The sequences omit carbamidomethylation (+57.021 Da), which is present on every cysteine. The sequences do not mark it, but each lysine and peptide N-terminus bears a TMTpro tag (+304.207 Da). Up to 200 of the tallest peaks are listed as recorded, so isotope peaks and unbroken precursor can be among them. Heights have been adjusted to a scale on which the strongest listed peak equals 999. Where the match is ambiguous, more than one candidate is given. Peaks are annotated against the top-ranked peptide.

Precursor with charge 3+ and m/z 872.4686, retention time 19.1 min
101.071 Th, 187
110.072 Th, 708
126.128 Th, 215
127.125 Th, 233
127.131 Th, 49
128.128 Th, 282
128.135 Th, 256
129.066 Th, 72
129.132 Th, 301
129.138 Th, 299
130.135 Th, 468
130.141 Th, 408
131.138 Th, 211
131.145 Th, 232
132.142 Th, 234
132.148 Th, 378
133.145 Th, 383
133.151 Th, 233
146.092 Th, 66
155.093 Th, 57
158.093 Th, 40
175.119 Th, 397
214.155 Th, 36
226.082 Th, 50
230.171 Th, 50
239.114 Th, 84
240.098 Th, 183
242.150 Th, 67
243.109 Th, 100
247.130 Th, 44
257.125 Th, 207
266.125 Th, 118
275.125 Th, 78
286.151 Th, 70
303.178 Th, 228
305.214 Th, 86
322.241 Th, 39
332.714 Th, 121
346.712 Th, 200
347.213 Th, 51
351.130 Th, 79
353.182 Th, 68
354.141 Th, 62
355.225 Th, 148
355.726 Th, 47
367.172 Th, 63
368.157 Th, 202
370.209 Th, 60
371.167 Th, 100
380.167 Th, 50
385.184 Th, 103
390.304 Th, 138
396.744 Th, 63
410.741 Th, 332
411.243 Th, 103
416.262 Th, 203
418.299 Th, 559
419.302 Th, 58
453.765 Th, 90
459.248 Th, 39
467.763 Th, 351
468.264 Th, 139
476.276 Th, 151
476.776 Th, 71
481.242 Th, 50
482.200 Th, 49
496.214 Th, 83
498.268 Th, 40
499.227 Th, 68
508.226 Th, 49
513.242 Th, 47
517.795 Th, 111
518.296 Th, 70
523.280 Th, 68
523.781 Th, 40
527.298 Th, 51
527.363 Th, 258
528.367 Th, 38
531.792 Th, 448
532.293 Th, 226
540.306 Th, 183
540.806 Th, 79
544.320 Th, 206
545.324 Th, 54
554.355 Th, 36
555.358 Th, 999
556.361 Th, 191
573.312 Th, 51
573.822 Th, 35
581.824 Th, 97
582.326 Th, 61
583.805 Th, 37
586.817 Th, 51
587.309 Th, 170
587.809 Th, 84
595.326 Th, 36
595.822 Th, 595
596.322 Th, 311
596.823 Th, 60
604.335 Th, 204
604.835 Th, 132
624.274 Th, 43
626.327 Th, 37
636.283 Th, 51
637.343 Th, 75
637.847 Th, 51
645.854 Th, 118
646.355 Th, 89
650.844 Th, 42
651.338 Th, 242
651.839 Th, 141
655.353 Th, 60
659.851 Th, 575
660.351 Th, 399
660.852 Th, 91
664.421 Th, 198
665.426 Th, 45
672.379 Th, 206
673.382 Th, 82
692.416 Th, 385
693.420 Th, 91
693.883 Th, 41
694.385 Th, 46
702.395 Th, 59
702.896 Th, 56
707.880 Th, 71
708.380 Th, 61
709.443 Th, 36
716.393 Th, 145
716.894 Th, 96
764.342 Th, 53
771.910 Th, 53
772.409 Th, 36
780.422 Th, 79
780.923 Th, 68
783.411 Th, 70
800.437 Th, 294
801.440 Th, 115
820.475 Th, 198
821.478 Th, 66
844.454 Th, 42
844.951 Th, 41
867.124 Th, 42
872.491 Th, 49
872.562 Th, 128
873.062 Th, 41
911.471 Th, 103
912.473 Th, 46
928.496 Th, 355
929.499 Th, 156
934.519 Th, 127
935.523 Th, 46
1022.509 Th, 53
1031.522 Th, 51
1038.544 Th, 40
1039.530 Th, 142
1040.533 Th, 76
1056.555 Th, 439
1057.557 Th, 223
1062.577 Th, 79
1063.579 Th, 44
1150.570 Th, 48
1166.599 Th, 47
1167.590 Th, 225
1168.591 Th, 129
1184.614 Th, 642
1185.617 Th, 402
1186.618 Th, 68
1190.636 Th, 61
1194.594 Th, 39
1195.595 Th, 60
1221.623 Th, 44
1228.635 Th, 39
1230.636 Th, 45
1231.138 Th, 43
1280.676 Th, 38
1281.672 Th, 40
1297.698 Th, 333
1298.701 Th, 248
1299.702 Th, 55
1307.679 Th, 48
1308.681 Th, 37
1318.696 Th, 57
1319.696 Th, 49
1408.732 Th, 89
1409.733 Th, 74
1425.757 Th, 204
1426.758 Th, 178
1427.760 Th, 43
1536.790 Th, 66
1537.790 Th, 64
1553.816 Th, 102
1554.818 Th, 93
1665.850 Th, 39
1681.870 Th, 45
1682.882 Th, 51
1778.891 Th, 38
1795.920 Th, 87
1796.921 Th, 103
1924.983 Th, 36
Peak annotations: 555.358 = b(2)+, 110.072 = Imm-H, 1184.614 = y(9)+, 595.822 = b(7)++, 659.851 = b(8)++, 418.299 = b(1)+, 130.135 = reporter ion, 531.792 = b(6)++, 1056.555 = y(8)+, 130.141 = reporter ion, 1185.617 = y(9)+ isotope, 660.351 = b(8)++ isotope, 175.119 = y(1)+, 692.416 = b(3)+, 133.145 = reporter ion, 132.148 = reporter ion, 928.496 = y(7)+, 467.763 = b(5)++, 1297.698 = y(10)+, 410.741 = b(4)++, 596.322 = b(7)++ isotope, 129.132 = reporter ion, 129.138 = reporter ion, 800.437 = y(6)+, 128.128 = reporter ion, 527.363 = a(2)+, 128.135 = reporter ion, 1298.701 = y(10)+ isotope, 651.338 = b(8)-NH3++, 132.142 = reporter ion, 127.125 = reporter ion, 133.151 = reporter ion, 131.145 = reporter ion, 303.178 = y(2)+, 532.293 = b(6)++ isotope, 1167.590 = y(9)-NH3+, 1057.557 = y(8)+ isotope, 126.128 = reporter ion, 131.138 = reporter ion, 257.125 = internal QQ, 544.320 = y(4)+, 672.379 = y(5)+, 1425.757 = y(11)+, 416.262 = y(3)+, 346.712 = b(3)++, 820.475 = b(4)+, 664.421 = a(3)+, 556.361 = b(2)+ isotope, 101.071 = Imm-Q, 1426.758 = y(11)+ isotope, 587.309 = b(7)-NH3++, 929.499 = y(7)+ isotope, 716.393 = b(9)++, 1039.530 = y(8)-NH3+, 651.839 = b(8)-NH3++ isotope, 468.264 = b(5)++ isotope, 390.304 = a(1)+, 1168.591 = y(9)-NH3+ isotope, 934.519 = b(5)+, 266.125 = internal HQ, 801.440 = y(6)+ isotope, 385.184 = internal QQQ, 1796.921 = y(14)+ isotope, 411.243 = b(4)++ isotope, 911.471 = y(7)-NH3+, 1553.816 = y(12)+, 371.167 = internal QNQ, 243.109 = internal QN, 716.894 = b(9)++ isotope, 1554.818 = y(12)+ isotope, 660.852 = b(8)++ 2nd isotope, 693.420 = b(3)+ isotope, 1408.732 = y(11)-NH3+, 1795.920 = y(14)+, 305.214 = intact tag, 587.809 = b(7)-NH3++ isotope, 673.382 = y(5)+ isotope, 780.422 = b(10)++, 1062.577 = b(6)+, 275.125 = internal HH, 1040.533 = y(8)-NH3+ isotope, 1409.733 = y(11)-NH3+ isotope, 707.880 = b(9)-NH3++, 286.151 = y(2)-NH3+, 783.411 = y(6)-NH3+, 499.227 = internal QNQQ, 1186.618 = y(9)+ 2nd isotope, 780.923 = b(10)++ isotope, 523.280 = b(6)-NH3++, 242.150 = internal QI, 821.478 = b(4)+ isotope, 1536.790 = y(12)-NH3+, 1537.790 = y(12)-NH3+ isotope, 708.380 = b(9)-NH3++ isotope, 1190.636 = b(7)+, 596.823 = b(7)++ 2nd isotope, 655.353 = y(5)-NH3+, 370.209 = internal QQI, 419.302 = b(1)+ isotope, 1318.696 = b(8)+, 1299.702 = y(10)+ 2nd isotope, 545.324 = y(4)+ isotope, 771.910 = b(10)-NH3++, 1022.509 = y(16)-NH3++, 586.817 = b(7)-H2O++, 347.213 = b(3)++ isotope, 1682.882 = y(13)+ isotope, 527.298 = y(4)-NH3+, 380.167 = internal HQN, 508.226 = internal HQNQ, 127.131 = reporter ion, 1319.696 = b(8)+ isotope, 513.242 = internal QQQQ, 912.473 = y(7)-NH3+ isotope, 935.523 = b(5)+ isotope, 665.426 = a(3)+ isotope, 1681.870 = y(13)+, 247.130 = internal HH-CO, 1063.579 = b(6)+ isotope, 1427.760 = y(11)+ 2nd isotope, 650.844 = b(8)-H2O++, 844.454 = b(11)++, 844.951 = b(11)++ isotope, 158.093 = y(1)-NH3+, 1281.672 = y(10)-NH3+ isotope, 523.781 = b(6)-NH3++ isotope, 498.268 = internal QQQI, 459.248 = b(5)-NH3++, 1280.676 = y(10)-NH3+, 1778.891 = y(14)-NH3+, 528.367 = a(2)+ isotope, 214.155 = internal QI-CO, 772.409 = b(10)-NH3++ isotope
Best match: LHHQNQQQIQQQQQQLQR
Confidence in the match: 0.99
PTMs: only the fixed ones | Elemental formula: C103[13C]7H180N38[15N]2O34 | Calculated monoisotopic mass: 2614.3761 Da | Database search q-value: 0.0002 | Protein's organism: Homo sapiens | Precursor neutral mass: 2614.384 Da

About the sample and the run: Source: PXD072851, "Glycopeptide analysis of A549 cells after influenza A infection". The sample: organism: Homo sapiens; influenza A virus; strain: A549; material: cells; fraction: F14. Protease used: trypsin. Frag. method: HCD.